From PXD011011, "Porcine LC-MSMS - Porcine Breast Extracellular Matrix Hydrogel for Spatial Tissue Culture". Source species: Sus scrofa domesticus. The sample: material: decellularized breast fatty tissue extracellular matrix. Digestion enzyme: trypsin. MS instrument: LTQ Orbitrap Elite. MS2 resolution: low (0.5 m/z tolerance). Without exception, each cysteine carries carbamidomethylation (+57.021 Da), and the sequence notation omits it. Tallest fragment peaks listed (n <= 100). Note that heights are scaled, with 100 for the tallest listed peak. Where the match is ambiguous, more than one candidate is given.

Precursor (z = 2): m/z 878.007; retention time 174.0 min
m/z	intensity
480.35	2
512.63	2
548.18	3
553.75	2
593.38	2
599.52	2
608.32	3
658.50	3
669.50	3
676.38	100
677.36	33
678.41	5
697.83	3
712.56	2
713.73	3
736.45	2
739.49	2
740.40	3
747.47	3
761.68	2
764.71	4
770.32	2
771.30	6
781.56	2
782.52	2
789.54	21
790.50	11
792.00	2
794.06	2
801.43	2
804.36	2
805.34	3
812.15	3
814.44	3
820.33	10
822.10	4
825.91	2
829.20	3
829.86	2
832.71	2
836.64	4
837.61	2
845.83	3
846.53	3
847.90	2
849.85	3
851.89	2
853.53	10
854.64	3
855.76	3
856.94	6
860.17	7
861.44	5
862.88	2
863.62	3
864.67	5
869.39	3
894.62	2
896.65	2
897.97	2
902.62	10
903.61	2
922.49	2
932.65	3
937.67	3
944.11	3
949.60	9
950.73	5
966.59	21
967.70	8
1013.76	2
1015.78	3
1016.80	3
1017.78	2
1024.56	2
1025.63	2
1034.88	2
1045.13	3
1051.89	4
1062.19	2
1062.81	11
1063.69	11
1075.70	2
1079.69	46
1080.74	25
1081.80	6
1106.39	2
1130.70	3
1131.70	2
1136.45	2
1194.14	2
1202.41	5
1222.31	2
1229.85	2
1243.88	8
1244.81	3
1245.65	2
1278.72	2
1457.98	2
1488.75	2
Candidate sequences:
#1 ANINVLDLIIPPSFTK 0.90
Share of listed intensity explained: 60% | Bonds covered: 6 of 15 | Neutral mass: 1753.999 Da | Order taken from the database: A1-V5, P11-K16
Peak identities:
676.38  y6
1079.69  b10
677.36  y6 M+1
1080.74  b10 M+1
966.59  b9
789.54  y7
1062.81  b10-NH3
790.50  y7 M+1
853.53  b8
902.62  y8
949.60  b9-NH3
1243.88  y11
967.70  b9 M+1
950.73  b9-NH3 M+1
1244.81  y11 M+1
608.32  b6-NH3
854.64  b8 M+1
658.50  y6-H2O
1130.70  y10
740.40  b7
903.61  y8 M+1